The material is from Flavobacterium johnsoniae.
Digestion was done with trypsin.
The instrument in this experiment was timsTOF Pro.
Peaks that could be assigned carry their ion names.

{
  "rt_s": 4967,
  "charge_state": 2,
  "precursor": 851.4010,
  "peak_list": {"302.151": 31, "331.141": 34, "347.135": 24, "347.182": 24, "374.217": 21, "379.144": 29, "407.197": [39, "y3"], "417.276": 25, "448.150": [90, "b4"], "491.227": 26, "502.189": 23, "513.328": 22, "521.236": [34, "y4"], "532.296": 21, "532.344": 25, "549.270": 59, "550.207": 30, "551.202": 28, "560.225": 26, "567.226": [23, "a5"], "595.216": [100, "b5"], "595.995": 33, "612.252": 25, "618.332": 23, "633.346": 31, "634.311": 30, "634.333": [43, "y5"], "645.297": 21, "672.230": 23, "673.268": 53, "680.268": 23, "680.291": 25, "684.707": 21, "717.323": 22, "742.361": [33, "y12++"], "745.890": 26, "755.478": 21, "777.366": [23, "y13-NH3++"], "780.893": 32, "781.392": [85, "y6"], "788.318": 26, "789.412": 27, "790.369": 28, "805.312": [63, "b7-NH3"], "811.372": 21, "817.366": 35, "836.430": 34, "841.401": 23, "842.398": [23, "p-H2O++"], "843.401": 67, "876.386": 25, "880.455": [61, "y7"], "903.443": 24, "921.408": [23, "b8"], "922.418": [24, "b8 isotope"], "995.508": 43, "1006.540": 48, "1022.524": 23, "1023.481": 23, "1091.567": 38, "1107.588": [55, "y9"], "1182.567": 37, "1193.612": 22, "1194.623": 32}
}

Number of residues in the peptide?
The peptide has 14 residues.

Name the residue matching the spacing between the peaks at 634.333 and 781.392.
A gap of 147.059 fits phenylalanine (F), residue mass 147.068.

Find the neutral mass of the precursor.
It is 1700.787 Da, since (m/z − 1.00728) × 2 gives that value.

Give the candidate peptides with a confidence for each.
MSNDFLNVFLNEMK
How sure: confident, 99%
Lower-ranked matches: none close